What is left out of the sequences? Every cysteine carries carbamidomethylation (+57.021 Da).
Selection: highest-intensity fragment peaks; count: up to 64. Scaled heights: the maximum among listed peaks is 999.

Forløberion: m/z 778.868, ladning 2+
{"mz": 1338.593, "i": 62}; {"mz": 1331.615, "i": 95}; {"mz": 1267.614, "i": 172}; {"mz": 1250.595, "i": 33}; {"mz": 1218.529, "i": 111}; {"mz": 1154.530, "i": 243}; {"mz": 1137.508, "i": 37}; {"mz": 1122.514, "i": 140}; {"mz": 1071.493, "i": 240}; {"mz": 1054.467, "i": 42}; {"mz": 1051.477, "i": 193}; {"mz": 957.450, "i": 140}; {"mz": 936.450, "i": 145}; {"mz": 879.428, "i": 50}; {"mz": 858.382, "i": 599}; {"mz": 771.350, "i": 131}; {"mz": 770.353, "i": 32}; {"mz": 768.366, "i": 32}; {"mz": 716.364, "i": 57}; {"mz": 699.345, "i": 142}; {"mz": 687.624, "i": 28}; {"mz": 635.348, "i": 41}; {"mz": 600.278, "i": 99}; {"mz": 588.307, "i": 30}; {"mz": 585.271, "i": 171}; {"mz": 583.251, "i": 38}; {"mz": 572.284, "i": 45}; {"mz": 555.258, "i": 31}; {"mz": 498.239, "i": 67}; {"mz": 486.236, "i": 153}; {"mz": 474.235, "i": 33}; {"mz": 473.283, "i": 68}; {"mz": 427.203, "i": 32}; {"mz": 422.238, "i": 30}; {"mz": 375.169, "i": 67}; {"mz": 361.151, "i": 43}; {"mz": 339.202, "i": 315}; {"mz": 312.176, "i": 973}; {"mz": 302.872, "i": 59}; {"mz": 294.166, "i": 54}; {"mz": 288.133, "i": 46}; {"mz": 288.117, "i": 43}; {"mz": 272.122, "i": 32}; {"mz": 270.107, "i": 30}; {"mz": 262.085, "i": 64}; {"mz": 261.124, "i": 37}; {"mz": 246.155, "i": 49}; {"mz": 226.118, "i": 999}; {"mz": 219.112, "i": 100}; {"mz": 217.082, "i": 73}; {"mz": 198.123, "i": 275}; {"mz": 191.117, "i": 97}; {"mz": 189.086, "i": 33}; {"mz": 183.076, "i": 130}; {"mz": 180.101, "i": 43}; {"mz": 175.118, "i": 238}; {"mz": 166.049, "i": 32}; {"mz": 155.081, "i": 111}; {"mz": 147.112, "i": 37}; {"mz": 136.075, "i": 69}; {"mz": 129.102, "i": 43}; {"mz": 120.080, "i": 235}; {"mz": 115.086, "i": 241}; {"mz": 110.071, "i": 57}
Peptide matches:
1) [+26.0157]-AQIM[+15.9949]NVSWSADHR	good
Calculated monoisotopic mass: 1555.7202 Da; Matched intensity: 71%; Bonds covered: 11 of 12; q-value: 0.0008; Source protein: Lipoamide acyltransferase component of branched-chain alpha-keto acid dehydrogenase complex, mitochondrial (Dbt, P53395); Protein positions: 441-453; Species: Mus musculus; Neutral mass: 1555.721 Da; Residues the ladder does not order: A1-Q2
Marked peaks: [(226.118, "b2+"), (312.176, "y2+"), (858.382, "y7+"), (339.202, "b3+"), (198.123, "a2+"), (1154.530, "y10-CH4SO+"), (1071.493, "y9+"), (175.118, "y1+"), (1267.614, "y11-CH4SO+"), (585.271, "y5+"), (486.236, "b4+"), (699.345, "b6+"), (957.450, "y8+"), (771.350, "y6+"), (1218.529, "y10+"), (600.278, "b5+"), (1331.615, "y11+"), (498.239, "y4+"), (375.169, "int. IM[+15.9949]N"), (262.085, "int. M[+15.9949]N"), (110.071, "imm. H"), (294.166, "y2-H2O+"), (572.284, "a5+"), (361.151, "int. M[+15.9949]NV"), (1054.467, "y9-NH3+"), (635.348, "b6-CH4SO+"), (583.251, "b5-NH3+"), (261.124, "int. IM[+15.9949]"), (474.235, "int. IM[+15.9949]NV"), (770.353, "precursor-NH3++"), (427.203, "y3+"), (768.366, "b7-H2O+"), (422.238, "b4-CH4SO+")]

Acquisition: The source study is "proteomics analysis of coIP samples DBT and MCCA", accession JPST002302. In terms of species, the sample is from Mus musculus. The sample was digested using trypsin. Data were collected with HCD fragmentation on Q Exactive.